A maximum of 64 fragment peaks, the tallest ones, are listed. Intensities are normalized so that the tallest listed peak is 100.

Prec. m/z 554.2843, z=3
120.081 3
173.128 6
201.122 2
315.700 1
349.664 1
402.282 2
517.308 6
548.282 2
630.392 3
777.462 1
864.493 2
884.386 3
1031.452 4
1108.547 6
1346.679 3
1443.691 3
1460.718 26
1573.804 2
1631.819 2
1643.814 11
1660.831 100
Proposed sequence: no reliable match
Measured neutral mass: 1659.831 Da

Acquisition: The biological source of the sample is Mus musculus. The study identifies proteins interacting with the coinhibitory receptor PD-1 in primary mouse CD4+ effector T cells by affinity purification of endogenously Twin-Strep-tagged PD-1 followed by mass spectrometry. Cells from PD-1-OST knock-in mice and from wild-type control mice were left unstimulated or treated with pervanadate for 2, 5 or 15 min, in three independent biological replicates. Recorded for this sample: material: CD4+ effector T cells; extract: Strep-Tactin affinity purification of PD-1 complexes. The proteins were cleaved with trypsin. Note that the instrument was Orbitrap Fusion Lumos. Charge deconvolution was applied to those fragments whose charge was readable.